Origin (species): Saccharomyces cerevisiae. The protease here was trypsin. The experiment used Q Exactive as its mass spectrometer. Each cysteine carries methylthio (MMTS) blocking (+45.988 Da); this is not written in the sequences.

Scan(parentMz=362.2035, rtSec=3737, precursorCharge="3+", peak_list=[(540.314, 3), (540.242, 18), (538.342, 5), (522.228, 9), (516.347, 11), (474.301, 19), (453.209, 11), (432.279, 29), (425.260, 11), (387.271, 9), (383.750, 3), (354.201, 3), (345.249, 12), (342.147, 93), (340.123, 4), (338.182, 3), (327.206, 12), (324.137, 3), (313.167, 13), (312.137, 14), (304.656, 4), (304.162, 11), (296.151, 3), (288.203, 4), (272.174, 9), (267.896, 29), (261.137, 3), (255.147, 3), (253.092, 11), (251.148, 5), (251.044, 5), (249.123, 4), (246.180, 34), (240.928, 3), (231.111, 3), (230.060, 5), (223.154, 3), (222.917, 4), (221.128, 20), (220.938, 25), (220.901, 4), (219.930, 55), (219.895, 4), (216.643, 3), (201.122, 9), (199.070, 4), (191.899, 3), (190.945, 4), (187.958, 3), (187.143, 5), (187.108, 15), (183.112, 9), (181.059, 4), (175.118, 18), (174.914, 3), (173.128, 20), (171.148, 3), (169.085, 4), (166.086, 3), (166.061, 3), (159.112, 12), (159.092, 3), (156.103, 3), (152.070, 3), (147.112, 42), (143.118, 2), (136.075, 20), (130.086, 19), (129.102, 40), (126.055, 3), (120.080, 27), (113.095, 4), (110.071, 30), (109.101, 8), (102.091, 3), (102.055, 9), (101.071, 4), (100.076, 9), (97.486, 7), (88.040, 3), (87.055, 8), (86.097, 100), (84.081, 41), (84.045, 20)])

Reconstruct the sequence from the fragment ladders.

At charge 3+, a precursor m/z of 362.2035 gives a neutral mass of 1083.589 Da.

From a start of water plus a proton (19.018), the y ions read from the C-terminal end:
y1 147.112: +128.094 = K
y2 246.180: +99.068 = V
y3 345.249: +99.069 = V
y4 432.279: +87.030 = S
Between the last y ion and the whole peptide (MH+): 652.32 = residues not identified by this step

b ions read from the N-terminal end; the starting point is a proton (1.007):
b2 201.122: +200.115 = a gap consistent with L/I + S, or T + V
b3 338.182: +137.060 = H
b4 453.209: +115.027 = D
b5 540.242: +87.033 = S

b 540.242 plus y 432.279 differs from the neutral mass plus two protons by 113.08 = L/I

So far the sequence reads [gap 200.115]HDSLSVVK, with masses in place of the unread parts. Each L may be isoleucine.

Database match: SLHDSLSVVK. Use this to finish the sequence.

Gap 200.115 -> SL (200.116)
Peptide mass: 1083.592 Da (calculated).

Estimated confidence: 99%
Annotation: imm K-NH3 (84.081), imm L/I (86.097), imm D (88.040), imm H (110.071), y1-H2O (129.102), y1-NH3 (130.086), y1 (147.112), y3 2+ (173.128), b2-H2O (183.112), b2 (201.122), y4 2+ (216.643), y2 (246.180), b3 (338.182), HDS internal (340.123), y3 (345.249), y4 (432.279), b4 (453.209), b5-H2O (522.228), b5 (540.242)